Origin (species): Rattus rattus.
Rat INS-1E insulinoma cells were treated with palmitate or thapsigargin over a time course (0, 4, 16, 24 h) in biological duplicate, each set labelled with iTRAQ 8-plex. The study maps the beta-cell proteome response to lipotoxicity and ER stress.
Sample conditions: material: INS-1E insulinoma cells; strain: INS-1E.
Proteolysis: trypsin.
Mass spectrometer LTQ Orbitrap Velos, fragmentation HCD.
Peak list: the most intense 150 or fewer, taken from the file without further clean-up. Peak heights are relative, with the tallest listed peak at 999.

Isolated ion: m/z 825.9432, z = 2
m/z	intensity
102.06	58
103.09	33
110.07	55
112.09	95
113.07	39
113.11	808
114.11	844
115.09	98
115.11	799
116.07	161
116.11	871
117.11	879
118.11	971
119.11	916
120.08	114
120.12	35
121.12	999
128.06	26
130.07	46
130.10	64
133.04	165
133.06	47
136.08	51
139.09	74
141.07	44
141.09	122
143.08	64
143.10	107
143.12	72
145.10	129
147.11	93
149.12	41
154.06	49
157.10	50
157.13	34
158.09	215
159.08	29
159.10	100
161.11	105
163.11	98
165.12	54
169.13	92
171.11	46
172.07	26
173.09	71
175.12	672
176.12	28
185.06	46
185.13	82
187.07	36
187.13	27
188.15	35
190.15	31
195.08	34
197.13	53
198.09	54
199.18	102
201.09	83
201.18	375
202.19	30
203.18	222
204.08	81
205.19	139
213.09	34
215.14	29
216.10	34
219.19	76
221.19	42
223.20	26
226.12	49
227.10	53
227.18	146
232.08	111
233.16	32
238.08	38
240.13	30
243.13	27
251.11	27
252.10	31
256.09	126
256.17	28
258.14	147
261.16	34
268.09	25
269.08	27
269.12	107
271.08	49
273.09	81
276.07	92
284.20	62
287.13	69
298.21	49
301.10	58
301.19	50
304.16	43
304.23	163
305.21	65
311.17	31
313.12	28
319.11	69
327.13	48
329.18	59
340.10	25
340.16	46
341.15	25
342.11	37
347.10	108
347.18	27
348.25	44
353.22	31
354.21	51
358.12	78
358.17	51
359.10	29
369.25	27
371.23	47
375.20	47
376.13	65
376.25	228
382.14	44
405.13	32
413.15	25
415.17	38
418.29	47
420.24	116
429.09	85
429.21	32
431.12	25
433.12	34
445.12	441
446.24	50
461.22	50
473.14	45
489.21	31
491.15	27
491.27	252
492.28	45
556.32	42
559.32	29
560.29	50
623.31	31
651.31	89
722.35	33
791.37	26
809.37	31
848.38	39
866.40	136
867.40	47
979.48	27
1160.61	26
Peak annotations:
* 121.12 = tag reporter
* 118.11 = tag reporter
* 119.11 = tag reporter
* 117.11 = tag reporter
* 116.11 = tag reporter
* 114.11 = tag reporter
* 113.11 = tag reporter
* 115.11 = tag reporter
* 175.12 = y1
* 491.27 = b2
* 376.25 = b1
* 158.09 = y1-NH3
* 133.04 = C(cam) immonium
* 258.14 = SGI internal
* 866.40 = b6
* 347.10 = DC(cam)A internal
* 112.09 = R-NH3 immonium
* 651.31 = b3
* 287.13 = y2-NH3
* 319.11 = C(cam)AS internal
* 305.21 = intact tag
* 376.13 = C(cam)ASG internal
* 284.20 = GIL internal
* 329.18 = ASGI internal
* 102.06 = E immonium
* 301.10 = C(cam)AS-H2O internal
* 198.09 = ASG-H2O internal
* 358.17 = y3-NH3
* 446.24 = y4
* 298.21 = LLA internal
* 371.23 = SGIL internal
* 867.40 = b6 M+1
* 375.20 = y3
* 492.28 = b2 M+1
* 348.25 = a1
* 304.16 = y2
* 848.38 = b6-H2O
* 120.12 = tag reporter
* 216.10 = ASG internal
* 722.35 = b4
* 429.21 = y4-NH3
* 623.31 = a3
* 809.37 = b5
* 240.13 = SGI-H2O internal
* 559.32 = y5
* 176.12 = y1 M+1
* 256.17 = LAA internal
* 369.25 = LLAA internal
* 979.48 = b7
* 1160.61 = y11
* 791.37 = b5-H2O
ID: (itraq8)-ADC(cam)ASGILLAAER
Est. probability: 0.99
Modified residues: an iTRAQ 8-plex tag on the N-terminus and carbamidomethylation on C3
Precursor error: +0.3 ppm
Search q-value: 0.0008
Order not shown by the fragments: none